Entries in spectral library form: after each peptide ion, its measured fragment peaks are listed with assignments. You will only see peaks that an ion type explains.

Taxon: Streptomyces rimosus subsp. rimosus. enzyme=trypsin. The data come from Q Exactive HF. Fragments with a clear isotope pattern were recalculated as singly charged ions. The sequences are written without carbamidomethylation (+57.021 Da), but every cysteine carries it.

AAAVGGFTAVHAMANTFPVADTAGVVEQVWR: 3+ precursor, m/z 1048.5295
268.165=78 = int PVA
285.192=67 = a4
313.187=46 = b4
361.198=76 = y2
383.192=114 = int PVAD
460.267=35 = y3
484.239=34 = int PVADT
555.277=31 = int PVADTA
588.326=84 = y4
717.367=130 = y5
816.436=245 = y6
915.506=90 = y7
972.526=478 = y8
982.510=61 = b11
1043.561=239 = y9
1053.549=84 = b12
1144.611=246 = y10
1184.596=119 = b13
1241.620=37 = y11-H2O
1255.623=96 = b14
1259.637=271 = y11
1312.660=38 = y12-H2O
1330.675=342 = y12
1369.666=76 = b15
1407.687=28 = y27-NH3(2+)
1429.740=104 = y13
1452.703=180 = b16-H2O
1470.714=150 = b16
1508.781=66 = y14-H2O
1526.796=999 = y14
1589.788=59 = a17
1599.772=165 = b17-H2O
1617.783=270 = b17
1673.864=77 = y15
2831.392=63 = y27
How sure: 0.99